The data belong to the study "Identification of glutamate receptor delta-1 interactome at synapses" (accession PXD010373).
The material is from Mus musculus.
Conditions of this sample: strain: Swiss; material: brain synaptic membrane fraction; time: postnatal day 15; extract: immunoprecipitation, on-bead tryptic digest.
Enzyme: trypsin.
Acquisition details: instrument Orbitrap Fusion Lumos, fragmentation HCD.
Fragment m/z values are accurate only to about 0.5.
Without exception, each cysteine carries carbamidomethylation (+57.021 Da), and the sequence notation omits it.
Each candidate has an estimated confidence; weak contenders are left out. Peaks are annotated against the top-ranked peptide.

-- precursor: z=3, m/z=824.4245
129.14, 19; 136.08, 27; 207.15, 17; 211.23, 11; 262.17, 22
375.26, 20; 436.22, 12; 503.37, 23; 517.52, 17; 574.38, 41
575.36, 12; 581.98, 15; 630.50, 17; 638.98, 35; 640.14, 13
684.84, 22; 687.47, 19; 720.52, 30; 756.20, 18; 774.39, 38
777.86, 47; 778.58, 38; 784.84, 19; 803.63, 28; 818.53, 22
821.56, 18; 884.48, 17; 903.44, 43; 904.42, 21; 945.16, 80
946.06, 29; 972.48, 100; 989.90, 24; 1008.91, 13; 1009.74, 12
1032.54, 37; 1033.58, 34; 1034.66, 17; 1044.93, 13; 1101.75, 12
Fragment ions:
m/z 136.08: imm(Y)
m/z 262.17: y2
m/z 375.26: y3
m/z 503.37: y4
m/z 517.52: b9++
m/z 574.38: y5
m/z 575.36: y5 isotope
m/z 581.98: b10++
m/z 638.98: b11++
m/z 687.47: y6
m/z 720.52: b12++
m/z 774.39: y7
m/z 784.84: b13++
m/z 818.53: p-H2O+++
m/z 903.44: y8
m/z 904.42: y8 isotope
m/z 1032.54: y9
Leading candidate: KHLQLEQGVENYEESIAQLSR 99%
Modified residues: none | Molecular formula: C106H171N31O37 | Theoretical neutral mass: 2470.2452 Da | Precursor mass error: +2.6 ppm | Intensity explained: 42% | Bonds covered: 11 of 20 | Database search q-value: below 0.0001 | From protein: Spectrin beta chain (Sptbn4, Q8VIE5) | Position in protein: 1658-1678 | Organism: Mus musculus | Observed mass: 2470.252 Da